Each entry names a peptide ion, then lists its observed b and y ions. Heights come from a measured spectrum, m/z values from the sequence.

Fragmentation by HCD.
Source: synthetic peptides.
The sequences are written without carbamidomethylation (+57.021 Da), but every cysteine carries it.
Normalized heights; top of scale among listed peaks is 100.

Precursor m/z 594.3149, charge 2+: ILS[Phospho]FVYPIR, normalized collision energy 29
175.12 Th, 10 "y1"
227.18 Th, 30 "b2"
385.26 Th, 55 "y3"
394.17 Th, 8 "b3"
548.32 Th, 100 "y4"
647.39 Th, 53 "y5"
794.46 Th, 30 "y6"
961.45 Th, 54 "y7"

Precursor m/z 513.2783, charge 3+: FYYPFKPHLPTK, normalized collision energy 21
311.14 Th, 31 "b2"
345.21 Th, 3 "y3"
346.71 Th, 1 "y6^2"
474.20 Th, 7 "b3"
484.29 Th, 2 "y8^2"
532.82 Th, 73 "y9^2"
614.35 Th, 100 "y10^2"
692.41 Th, 3 "y6"
695.88 Th, 12 "y11^2"

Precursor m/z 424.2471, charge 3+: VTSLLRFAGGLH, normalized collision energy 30
156.08 Th, 100 "y1"
201.12 Th, 17 "b2"
269.16 Th, 5 "y2"
326.18 Th, 3 "y3"
379.21 Th, 6 "y7^2"
383.20 Th, 8 "y4"
435.75 Th, 8 "y8^2"
454.24 Th, 2 "y5"
492.29 Th, 9 "y9^2"
535.81 Th, 76 "y10^2"
586.33 Th, 62 "y11^2"
601.31 Th, 4 "y6"
870.49 Th, 6 "y8"
888.53 Th, 9 "b8"

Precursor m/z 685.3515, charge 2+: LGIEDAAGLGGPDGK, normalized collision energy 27
147.11 Th, 2 "y1"
171.11 Th, 14 "b2"
204.13 Th, 13 "y2"
284.20 Th, 19 "b3"
319.16 Th, 2 "y3"
413.24 Th, 19 "b4"
416.21 Th, 13 "y4"
473.24 Th, 23 "y5"
528.27 Th, 15 "b5"
530.26 Th, 70 "y6"
543.76 Th, 4 "y12^2"
599.30 Th, 8 "b6"
600.30 Th, 12 "y13^2"
628.81 Th, 4 "y14^2"
643.34 Th, 17 "y7"
670.34 Th, 12 "b7"
700.36 Th, 95 "y8"
727.36 Th, 10 "b8"
771.40 Th, 78 "y9"
840.45 Th, 9 "b9"
842.44 Th, 52 "y10"
897.47 Th, 3 "b10"
954.49 Th, 2 "b11"
957.46 Th, 88 "y11"
1086.51 Th, 100 "y12"
1166.57 Th, 5 "b13"
1199.59 Th, 7 "y13"
1256.61 Th, 21 "y14"

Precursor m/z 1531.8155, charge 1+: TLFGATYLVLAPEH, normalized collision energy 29
156.08 Th, 24 "y1"
285.12 Th, 6 "y2"
382.17 Th, 100 "y3"
453.21 Th, 55 "y4"
490.27 Th, 8 "b5"
566.29 Th, 48 "y5"
591.31 Th, 11 "b6"
665.36 Th, 30 "y6"
754.38 Th, 23 "b7"
778.45 Th, 17 "y7"
867.46 Th, 53 "b8"
941.51 Th, 9 "y8"
966.53 Th, 60 "b9"
1042.56 Th, 6 "y9"
1079.61 Th, 29 "b10"
1150.65 Th, 35 "b11"
1170.62 Th, 5 "y11"
1317.68 Th, 5 "y12"

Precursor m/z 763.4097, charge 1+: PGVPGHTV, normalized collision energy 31
155.08 Th, 4 "b2"
254.15 Th, 5 "b3"
351.20 Th, 3 "b4"
356.19 Th, 20 "y3"
413.21 Th, 7 "y4"
510.27 Th, 100 "y5"
545.28 Th, 19 "b6"
609.34 Th, 7 "y6"
646.33 Th, 7 "b7"
666.36 Th, 3 "y7"

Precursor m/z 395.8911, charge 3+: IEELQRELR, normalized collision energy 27
175.12 Th, 3 "y1"
243.13 Th, 4 "b2"
288.20 Th, 9 "y2"
351.21 Th, 1 "y5^2"
407.75 Th, 7 "y6^2"
417.25 Th, 1 "y3"
472.27 Th, 45 "y7^2"
536.79 Th, 100 "y8^2"

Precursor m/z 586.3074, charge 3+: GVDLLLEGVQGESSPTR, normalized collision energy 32
157.10 Th, 42 "b2"
175.12 Th, 17 "y1"
272.12 Th, 86 "b3"
276.17 Th, 4 "y2"
373.22 Th, 9 "y3"
385.21 Th, 36 "b4"
431.21 Th, 7 "y8^2"
460.25 Th, 6 "y4"
480.74 Th, 2 "y9^2"
498.29 Th, 19 "b5"
547.28 Th, 36 "y5"
573.77 Th, 5 "y11^2"
611.38 Th, 6 "b6"
630.31 Th, 12 "y12^2"
676.33 Th, 14 "y6"
686.86 Th, 2 "y13^2"
733.35 Th, 100 "y7"
740.42 Th, 4 "b7"
797.44 Th, 7 "b8"
850.45 Th, 2 "y16^2"
861.41 Th, 65 "y8"
896.51 Th, 2 "b9"
960.47 Th, 8 "y9"
1017.50 Th, 39 "y10"
1146.54 Th, 25 "y11"
1259.62 Th, 6 "y12"

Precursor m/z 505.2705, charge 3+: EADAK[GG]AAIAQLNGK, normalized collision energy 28
147.11 Th, 4 "y1"
201.09 Th, 5 "b2"
204.13 Th, 4 "y2"
315.68 Th, 8 "y6^2"
316.11 Th, 1 "b3"
318.18 Th, 15 "y3"
372.22 Th, 6 "y7^2"
431.26 Th, 26 "y4"
559.32 Th, 31 "y5"
564.33 Th, 5 "y10^2"
599.85 Th, 3 "y11^2"
629.29 Th, 2 "b5"
630.36 Th, 100 "y6"
657.36 Th, 4 "y12^2"
684.35 Th, 3 "b13^2"
692.88 Th, 2 "y13^2"
700.33 Th, 2 "b6"
743.44 Th, 31 "y7"
771.36 Th, 11 "b7"
814.48 Th, 15 "y8"
885.52 Th, 9 "y9"

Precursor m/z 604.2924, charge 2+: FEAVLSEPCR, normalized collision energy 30
175.12 Th, 4 "y1"
277.12 Th, 62 "b2"
348.16 Th, 67 "b3"
381.18 Th, 3 "y6^2"
432.20 Th, 31 "y3"
447.22 Th, 11 "b4"
561.24 Th, 13 "y4"
648.28 Th, 75 "y5"
761.36 Th, 100 "y6"
860.43 Th, 36 "y7"
931.47 Th, 75 "y8"
1060.51 Th, 9 "y9"

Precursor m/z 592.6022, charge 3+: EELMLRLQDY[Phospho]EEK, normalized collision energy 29
147.11 Th, 10 "y1"
259.09 Th, 16 "b2"
276.16 Th, 8 "y2"
405.20 Th, 2 "y3"
580.75 Th, 37 "y8^2"
637.29 Th, 100 "y9^2"
648.23 Th, 15 "y4"
702.82 Th, 93 "y10^2"
759.36 Th, 56 "y11^2"
763.25 Th, 8 "y5"
823.88 Th, 4 "y12^2"
1004.40 Th, 5 "y7"
1371.60 Th, 2 "b10"

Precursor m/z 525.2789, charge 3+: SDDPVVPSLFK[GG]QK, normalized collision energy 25
147.11 Th, 2 "y1"
203.07 Th, 33 "b2"
275.17 Th, 4 "y2"
318.09 Th, 29 "b3"
332.69 Th, 8 "y4^2"
389.23 Th, 4 "y5^2"
415.15 Th, 8 "b4"
481.28 Th, 100 "y7^2"
514.21 Th, 33 "b5"
517.31 Th, 13 "y3"
530.81 Th, 14 "y8^2"
580.35 Th, 1 "y9^2"
613.28 Th, 32 "b6"
628.87 Th, 45 "y10^2"
664.38 Th, 30 "y4"
686.39 Th, 16 "y11^2"
743.90 Th, 1 "y12^2"
777.46 Th, 8 "y5"
797.37 Th, 5 "b8"
864.49 Th, 12 "y6"
910.45 Th, 3 "b9"
961.55 Th, 78 "y7"
1060.61 Th, 7 "y8"

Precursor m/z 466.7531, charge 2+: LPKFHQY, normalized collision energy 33
182.08 Th, 23 "y1"
211.14 Th, 7 "b2"
310.14 Th, 15 "y2"
339.24 Th, 2 "b3"
361.68 Th, 4 "y5^2"
376.22 Th, 3 "b6^2"
410.21 Th, 100 "y6^2"
447.20 Th, 30 "y3"
486.31 Th, 3 "b4"
594.27 Th, 24 "y4"
623.37 Th, 9 "b5"
722.36 Th, 42 "y5"
819.41 Th, 44 "y6"